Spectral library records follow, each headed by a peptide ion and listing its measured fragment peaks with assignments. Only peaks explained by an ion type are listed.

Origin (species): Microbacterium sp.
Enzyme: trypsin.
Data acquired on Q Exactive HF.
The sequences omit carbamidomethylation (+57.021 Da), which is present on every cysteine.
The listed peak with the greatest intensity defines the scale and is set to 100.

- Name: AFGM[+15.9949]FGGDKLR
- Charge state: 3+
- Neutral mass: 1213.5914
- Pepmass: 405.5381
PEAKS
mz 84.082 intens 1.52 K-NH3 immonium
mz 86.097 intens 37.01 L/I immonium
mz 120.081 intens 100.00 F immonium
mz 175.119 intens 17.98 y1
mz 177.102 intens 30.47 int FG-CO
mz 191.118 intens 21.58 a2
mz 205.064 intens 7.44 int GM[+15.9949]
mz 205.098 intens 17.80 int FG
mz 219.114 intens 1.81 b2
mz 416.299 intens 4.57 y3
mz 588.348 intens 1.53 y5
mz 645.369 intens 11.57 y6
mz 792.435 intens 11.35 y7
Confidence in the match: very strong, 99%

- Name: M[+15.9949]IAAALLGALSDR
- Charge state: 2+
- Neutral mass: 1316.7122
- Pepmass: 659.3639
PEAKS
mz 112.087 intens 1.04 R-NH3 immonium
mz 120.048 intens 2.26 a1
mz 158.092 intens 2.63 y1-NH3
mz 175.119 intens 32.76 y1
mz 197.128 intens 6.23 b2-CH4SO
mz 214.118 intens 3.58 int AAA
mz 233.132 intens 100.00 a2
mz 256.165 intens 2.87 int IAA
mz 261.127 intens 43.46 b2
mz 268.165 intens 12.30 b3-CH4SO
mz 314.153 intens 4.00 b3-H2O
mz 327.201 intens 4.29 int IAAA
mz 332.163 intens 49.71 b3
mz 339.202 intens 5.16 b4-CH4SO
mz 360.154 intens 2.98 y3-NH3
mz 377.177 intens 6.90 y3
mz 403.201 intens 12.77 b4
mz 410.240 intens 5.87 b5-CH4SO
mz 446.244 intens 4.67 a5
mz 473.237 intens 1.30 y4-NH3
mz 474.239 intens 11.40 b5
mz 490.263 intens 5.31 y4
mz 523.324 intens 4.80 b6-CH4SO
mz 559.329 intens 3.18 a6
mz 561.298 intens 6.63 y5
mz 587.324 intens 6.45 b6
mz 601.294 intens 1.28 y6-NH3
mz 618.320 intens 46.61 y6
mz 731.405 intens 35.18 y7
mz 844.488 intens 29.03 y8
mz 915.526 intens 37.23 y9
mz 986.563 intens 50.88 y10
mz 1057.599 intens 70.21 y11
mz 1170.686 intens 4.48 y12
Confidence in the match: very strong, 99%

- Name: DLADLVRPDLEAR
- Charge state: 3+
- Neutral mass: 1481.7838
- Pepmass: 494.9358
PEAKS
mz 175.119 intens 14.88 y1
mz 187.071 intens 1.95 int AD
mz 201.123 intens 100.00 a2
mz 229.118 intens 21.01 b2
mz 246.156 intens 27.83 y2
mz 300.155 intens 6.93 b3
mz 488.282 intens 6.51 y4
mz 627.846 intens 1.86 y11^2+
mz 700.362 intens 5.38 y6
Confidence in the match: very strong, 99%